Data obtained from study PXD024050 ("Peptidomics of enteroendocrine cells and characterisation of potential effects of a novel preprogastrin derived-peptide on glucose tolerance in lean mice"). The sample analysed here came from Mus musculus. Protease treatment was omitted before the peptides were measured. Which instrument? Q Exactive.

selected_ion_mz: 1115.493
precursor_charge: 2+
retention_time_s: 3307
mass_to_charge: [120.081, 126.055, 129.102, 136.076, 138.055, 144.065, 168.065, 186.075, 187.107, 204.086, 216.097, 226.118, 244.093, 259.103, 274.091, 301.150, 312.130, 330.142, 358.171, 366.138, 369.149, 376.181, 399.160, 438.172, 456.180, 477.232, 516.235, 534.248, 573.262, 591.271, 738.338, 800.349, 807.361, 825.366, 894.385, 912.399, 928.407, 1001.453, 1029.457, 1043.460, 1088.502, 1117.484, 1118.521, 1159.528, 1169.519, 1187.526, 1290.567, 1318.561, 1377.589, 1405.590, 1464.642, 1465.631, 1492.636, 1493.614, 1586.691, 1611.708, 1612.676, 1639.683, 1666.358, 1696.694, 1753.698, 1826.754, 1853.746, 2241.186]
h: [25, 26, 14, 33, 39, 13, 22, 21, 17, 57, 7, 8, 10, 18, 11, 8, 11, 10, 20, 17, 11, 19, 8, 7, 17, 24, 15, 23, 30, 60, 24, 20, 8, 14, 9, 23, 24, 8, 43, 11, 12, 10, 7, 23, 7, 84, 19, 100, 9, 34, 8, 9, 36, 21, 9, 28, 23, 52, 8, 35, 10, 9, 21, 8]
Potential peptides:
  [+42.0106]-TSYSYRQTSAMSSFGGTGGGSV | 99%
Elemental formula: C93H140N26O36S
Calculated monoisotopic mass: 2228.9644 Da
Share of listed intensity explained: 68%
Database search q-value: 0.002
Species: Mus musculus
Order taken from the database: S2-Y5, S9-A10, G18-V22
Assigned peaks: b11 = 1318.561, b10 = 1187.526, y8 = 591.271, b14 = 1639.683, b8 = 1029.457, b13 = 1492.636, b15 = 1696.694, b12 = 1405.590, Y immonium = 136.076, y8-H2O = 573.262, a14 = 1611.708, F immonium = 120.081, b7 = 928.407, y6 = 477.232, y9 = 738.338, a10 = 1159.528, y7 = 534.248, y11 = 912.399, y5-H2O = 358.171, b6 = 800.349, a11 = 1290.567, y5 = 376.181, int(GGGS) = 259.103, y2-H2O = 187.107, y7-H2O = 516.235, y10 = 825.366, b1 = 144.065, y12 = 1043.460, y11-H2O = 894.385, y17 = 1586.691, a13 = 1464.642, y4-H2O = 301.150, y10-H2O = 807.361, int(GGT) = 216.097, b10-H2O = 1169.519